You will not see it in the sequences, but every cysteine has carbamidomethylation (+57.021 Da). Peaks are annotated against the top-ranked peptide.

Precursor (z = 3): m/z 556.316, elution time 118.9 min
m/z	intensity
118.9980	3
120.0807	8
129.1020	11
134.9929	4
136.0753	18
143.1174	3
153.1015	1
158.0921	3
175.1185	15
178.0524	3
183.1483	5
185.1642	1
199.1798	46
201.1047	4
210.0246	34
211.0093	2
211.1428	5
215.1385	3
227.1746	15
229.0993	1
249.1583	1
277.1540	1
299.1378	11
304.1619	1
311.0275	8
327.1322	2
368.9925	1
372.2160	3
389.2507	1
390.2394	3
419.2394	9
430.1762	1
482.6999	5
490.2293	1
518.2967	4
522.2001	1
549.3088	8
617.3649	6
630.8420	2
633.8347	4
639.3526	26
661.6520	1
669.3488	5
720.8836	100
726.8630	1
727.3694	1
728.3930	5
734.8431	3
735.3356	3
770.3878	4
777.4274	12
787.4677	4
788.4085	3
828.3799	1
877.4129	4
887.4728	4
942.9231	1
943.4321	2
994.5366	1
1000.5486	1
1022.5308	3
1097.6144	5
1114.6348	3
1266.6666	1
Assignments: 175.1185 y1; 419.2394 y3; 1114.6348 y9; 639.3526 y10++; 720.8836 y11++; 777.4274 y12++; 227.1746 b2; 390.2394 b3; 158.0921 y1-NH3; 788.4085 y6-NH3; 887.4728 y7-NH3; 1000.5486 y8-NH3; 1097.6144 y9-NH3; 549.3088 y9-NH3++; 630.8420 y10-NH3++; 199.1798 a2; 183.1483 internal-PL-CO; 211.1428 internal-PL; 249.1583 internal-IY-CO; 277.1540 internal-IY; 299.1378 internal-YY-CO; 327.1322 internal-YY; 120.0807 F immonium; 136.0753 Y immonium
Proposed sequence: LIYYPLVTREPFR, 0.99
Modifications: none | Molecular formula: C81H123N19O19 | Source protein: Ferredoxin--NADP reductase (fpr, Q9HYK7) | Protein's organism: Pseudomonas aeruginosa | Neutral mass: 1665.926 Da | Residues whose order the peaks leave open: P5-E10, P11-F12

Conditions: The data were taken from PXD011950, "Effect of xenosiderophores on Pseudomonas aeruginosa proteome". The sample analysed here came from Pseudomonas aeruginosa PAO1. Conditions of this sample: strain: PAO1; material: cell lysate; medium: iron-starvation medium. Digest: trypsin. Acquisition was done on Q Exactive.